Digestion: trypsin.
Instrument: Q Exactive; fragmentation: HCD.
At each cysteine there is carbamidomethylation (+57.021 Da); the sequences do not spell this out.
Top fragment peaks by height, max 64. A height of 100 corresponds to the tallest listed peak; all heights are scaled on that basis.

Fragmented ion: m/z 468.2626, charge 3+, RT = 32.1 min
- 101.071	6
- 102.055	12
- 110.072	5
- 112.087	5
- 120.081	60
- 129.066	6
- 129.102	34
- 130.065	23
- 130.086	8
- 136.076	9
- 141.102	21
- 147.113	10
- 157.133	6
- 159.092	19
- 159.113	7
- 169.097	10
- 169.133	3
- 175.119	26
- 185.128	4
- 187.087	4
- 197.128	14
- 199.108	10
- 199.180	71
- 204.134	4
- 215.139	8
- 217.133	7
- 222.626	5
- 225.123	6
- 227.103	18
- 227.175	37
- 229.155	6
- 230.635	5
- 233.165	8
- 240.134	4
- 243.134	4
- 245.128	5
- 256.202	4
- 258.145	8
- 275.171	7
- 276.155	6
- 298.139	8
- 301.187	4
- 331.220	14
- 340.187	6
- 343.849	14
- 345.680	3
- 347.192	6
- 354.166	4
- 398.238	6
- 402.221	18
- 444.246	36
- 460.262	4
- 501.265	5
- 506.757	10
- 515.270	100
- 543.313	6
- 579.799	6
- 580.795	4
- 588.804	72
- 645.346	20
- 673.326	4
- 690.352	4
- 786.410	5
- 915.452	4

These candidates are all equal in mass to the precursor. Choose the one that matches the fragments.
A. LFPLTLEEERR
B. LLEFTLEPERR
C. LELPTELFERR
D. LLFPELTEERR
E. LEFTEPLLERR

Answer: D (LLFPELTEERR). Matched b and y ions stand at 5 for A, 7 for B, 6 for C, 11 for D and 6 for E.

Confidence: 0.99
Explained peaks:
515.270: y(8)++
588.804: y(9)++
199.180: a(2)
120.081: immonium F
227.175: b(2)
175.119: y(1)
645.346: y(10)++
402.221: y(6)++
227.103: internal PE
331.220: y(2)
343.849: y(8)+++
197.128: internal LT-H2O
102.055: immonium E
506.757: y(8)-NH3++
199.108: internal PE-CO
215.139: internal LT
217.133: internal FP-CO
579.799: y(9)-H2O++
225.123: internal EL-H2O
340.187: internal PEL
112.087: immonium R-NH3
786.410: y(6)-NH3
230.635: y(3)++
245.128: internal FP
673.326: y(5)-NH3
460.262: y(3)
243.134: internal EL
915.452: y(7)-NH3
690.352: y(5)
345.680: y(5)++